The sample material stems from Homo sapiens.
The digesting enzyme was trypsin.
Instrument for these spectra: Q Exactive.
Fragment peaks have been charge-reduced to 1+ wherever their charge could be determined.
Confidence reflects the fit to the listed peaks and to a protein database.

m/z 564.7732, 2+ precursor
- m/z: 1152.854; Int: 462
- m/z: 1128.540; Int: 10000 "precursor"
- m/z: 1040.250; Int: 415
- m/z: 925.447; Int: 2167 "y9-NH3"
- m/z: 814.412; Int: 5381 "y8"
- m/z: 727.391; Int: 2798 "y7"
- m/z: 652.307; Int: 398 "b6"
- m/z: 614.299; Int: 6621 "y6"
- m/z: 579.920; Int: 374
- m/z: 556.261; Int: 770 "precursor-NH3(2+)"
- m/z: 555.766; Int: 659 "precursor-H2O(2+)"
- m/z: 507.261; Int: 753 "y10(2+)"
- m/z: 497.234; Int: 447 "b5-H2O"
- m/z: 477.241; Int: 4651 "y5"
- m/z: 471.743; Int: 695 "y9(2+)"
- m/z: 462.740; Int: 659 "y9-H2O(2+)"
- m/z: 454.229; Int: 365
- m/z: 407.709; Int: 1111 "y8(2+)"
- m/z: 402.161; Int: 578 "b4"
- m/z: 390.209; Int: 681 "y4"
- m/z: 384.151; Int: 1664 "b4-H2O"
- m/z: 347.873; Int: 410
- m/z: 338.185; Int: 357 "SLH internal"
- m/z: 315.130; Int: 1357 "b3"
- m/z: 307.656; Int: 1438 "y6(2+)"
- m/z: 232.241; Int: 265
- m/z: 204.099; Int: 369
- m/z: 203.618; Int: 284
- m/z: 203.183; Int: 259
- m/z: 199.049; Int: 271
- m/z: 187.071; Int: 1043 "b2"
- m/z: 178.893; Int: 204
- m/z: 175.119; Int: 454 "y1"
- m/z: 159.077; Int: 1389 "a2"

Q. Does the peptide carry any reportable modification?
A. No, nothing to report.

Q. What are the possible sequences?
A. DAQSLHSGASR, 0.99

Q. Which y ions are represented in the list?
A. y1, y4, y5, y6, y7, y8, y9 and y10.

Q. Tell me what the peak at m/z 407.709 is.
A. The ion observed at m/z 407.709 is y8(2+). It represents the last 8 residues (SLHSGASR), charge 2+.

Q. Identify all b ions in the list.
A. b2, b3, b4 and b6.

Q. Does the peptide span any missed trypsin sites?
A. No, none.